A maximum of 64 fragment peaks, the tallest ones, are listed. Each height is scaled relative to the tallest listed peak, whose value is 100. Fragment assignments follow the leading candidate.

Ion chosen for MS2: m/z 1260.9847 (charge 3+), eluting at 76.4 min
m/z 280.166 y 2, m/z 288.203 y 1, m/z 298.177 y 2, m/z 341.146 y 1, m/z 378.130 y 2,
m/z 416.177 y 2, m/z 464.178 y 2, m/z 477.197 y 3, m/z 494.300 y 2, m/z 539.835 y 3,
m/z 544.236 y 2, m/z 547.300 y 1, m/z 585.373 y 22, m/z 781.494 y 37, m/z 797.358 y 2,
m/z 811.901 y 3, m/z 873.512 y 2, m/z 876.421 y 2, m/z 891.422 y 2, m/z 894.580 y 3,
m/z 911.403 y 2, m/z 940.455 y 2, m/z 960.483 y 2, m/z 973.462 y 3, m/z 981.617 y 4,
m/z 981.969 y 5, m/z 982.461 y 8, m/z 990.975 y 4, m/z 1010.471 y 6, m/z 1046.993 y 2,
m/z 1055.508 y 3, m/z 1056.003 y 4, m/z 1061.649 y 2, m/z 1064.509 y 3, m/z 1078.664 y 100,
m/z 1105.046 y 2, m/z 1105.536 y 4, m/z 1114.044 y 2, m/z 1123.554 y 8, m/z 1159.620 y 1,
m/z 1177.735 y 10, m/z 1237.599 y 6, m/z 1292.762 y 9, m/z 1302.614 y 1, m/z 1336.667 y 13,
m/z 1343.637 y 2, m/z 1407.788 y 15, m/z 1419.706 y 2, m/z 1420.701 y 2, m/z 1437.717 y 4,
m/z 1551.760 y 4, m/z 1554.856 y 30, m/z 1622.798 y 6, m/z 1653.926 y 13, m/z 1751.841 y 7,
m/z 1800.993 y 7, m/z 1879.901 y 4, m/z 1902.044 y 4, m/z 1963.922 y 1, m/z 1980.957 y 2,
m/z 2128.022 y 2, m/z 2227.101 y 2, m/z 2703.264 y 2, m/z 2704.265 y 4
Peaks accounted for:
280.166 → int. PSL-H2O
288.203 → y2
298.177 → int. PSL
378.130 → int. FDD
416.177 → int. TNAE
464.178 → b4
477.197 → int. VFDD
494.300 → int. PSLPV
539.835 → y10 2+
547.300 → int. PVHNV
585.373 → y5
781.494 → y7
797.358 → b7
811.901 → b15 2+
876.421 → b16 2+
894.580 → y8
911.403 → b8
940.455 → b17 2+
981.617 → y9
981.969 → b18-H2O 2+
982.461 → b18-NH3 2+
990.975 → b18 2+
1010.471 → b9
1055.508 → b19-H2O 2+
1056.003 → b19-NH3 2+
1064.509 → b19 2+
1078.664 → y10
1105.046 → b20-H2O 2+
1105.536 → b10-H2O
1114.044 → b20 2+
1123.554 → b10
1177.735 → y11
1237.599 → b11
1292.762 → y12
1302.614 → b23 2+
1336.667 → b12
1343.637 → b24-NH3 2+
1407.788 → y13
1419.706 → b13-H2O
1420.701 → b13-NH3
1437.717 → b13
1551.760 → b14
1554.856 → y14
1622.798 → b15
1653.926 → y15
1751.841 → b16
1800.993 → y16
1879.901 → b17
1902.044 → y17
1963.922 → b18-NH3
1980.957 → b18
2128.022 → b19
2227.101 → b20
2703.264 → b24
2704.265 → b24 isotope
Candidate sequences:
1. YDGQPVHNVLNVTNAEQTFVFDDVPSLPVPSLLR	0.99
Chemical formula: C171H262N44O53 | Theoretical neutral mass: 3779.9159 Da | Precursor error: +4.3 ppm | Intensity explained: 96% | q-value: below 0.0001 | Measured neutral mass: 3779.932 Da | Order not fixed by the main ion series: Y1-Q4, P5-H7, P28-V29, P30-L32, L33-R34

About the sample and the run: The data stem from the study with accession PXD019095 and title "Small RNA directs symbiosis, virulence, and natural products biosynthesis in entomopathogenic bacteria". The specimen is from Photorhabdus laumondii. The study examines how the Hfq-dependent small RNA ArcZ controls specialized metabolite production in entomopathogenic bacteria by base-pairing with the mRNA of the repressor HexA. Label-free proteomics of bacterial cell pellets was used alongside transcriptomics to describe the regulon. Enzyme used for proteolysis: trypsin. MS/MS acquired on Q Exactive.